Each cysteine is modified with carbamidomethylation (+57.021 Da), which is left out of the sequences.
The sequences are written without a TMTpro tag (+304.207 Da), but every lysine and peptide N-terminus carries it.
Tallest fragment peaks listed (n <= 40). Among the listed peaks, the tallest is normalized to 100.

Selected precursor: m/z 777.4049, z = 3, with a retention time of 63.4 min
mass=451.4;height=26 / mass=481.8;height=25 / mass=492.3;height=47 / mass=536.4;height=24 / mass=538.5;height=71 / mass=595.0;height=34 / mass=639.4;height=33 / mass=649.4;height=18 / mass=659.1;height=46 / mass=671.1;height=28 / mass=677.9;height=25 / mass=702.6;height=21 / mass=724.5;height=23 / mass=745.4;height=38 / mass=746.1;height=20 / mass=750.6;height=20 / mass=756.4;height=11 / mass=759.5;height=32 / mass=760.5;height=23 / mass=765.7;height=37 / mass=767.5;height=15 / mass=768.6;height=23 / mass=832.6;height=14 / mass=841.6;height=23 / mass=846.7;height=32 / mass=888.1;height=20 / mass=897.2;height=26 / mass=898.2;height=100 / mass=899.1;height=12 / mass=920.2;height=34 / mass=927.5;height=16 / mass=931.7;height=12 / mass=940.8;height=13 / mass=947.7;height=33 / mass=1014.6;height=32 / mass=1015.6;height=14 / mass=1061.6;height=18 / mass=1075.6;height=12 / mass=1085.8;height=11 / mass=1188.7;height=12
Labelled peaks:
451.4  y1
481.8  b5++
538.5  y2
595.0  b7++
639.4  y3
659.1  b8++
702.6  b9++
767.5  y4
846.7  b11++
888.1  y12++ or b12-H2O++
897.2  b12++
927.5  y5
931.7  b13-H2O++
940.8  b13++
1014.6  y6
1015.6  y6 isotope
1075.6  b6
1188.7  b7
Call: NHYQDILQSCQTSK
Confidence in the match: 0.99
Competing matches: none
Modified residues: only the fixed ones
Calculated monoisotopic mass: 2329.1982 Da
Explained intensity: 43%
Backbone bonds with an ion: 9 of 13
Observed mass: 2329.193 Da
Residues the ladder does not order: N1-D5

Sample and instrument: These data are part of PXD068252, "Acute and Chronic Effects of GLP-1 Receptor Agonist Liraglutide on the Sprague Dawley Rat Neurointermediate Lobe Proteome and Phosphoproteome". The sample was prepared from Rattus norvegicus. Study of how the GLP-1 receptor agonist liraglutide changes the proteome and phosphoproteome of the rat neurointermediate lobe of the pituitary. Male and female rats received liraglutide or saline vehicle, either once (4 h) or daily for 14 days. Samples were TMT-labelled, pooled and fractionated. Sample details: material: neurointermediate lobe of pituitary; strain: Sprague Dawley; fraction: 10. Enzymatic digestion was performed using trypsin. Mass spectrometer Orbitrap Fusion Lumos, fragmentation CID. Fragment masses are of low resolution, good to about 0.5 m/z.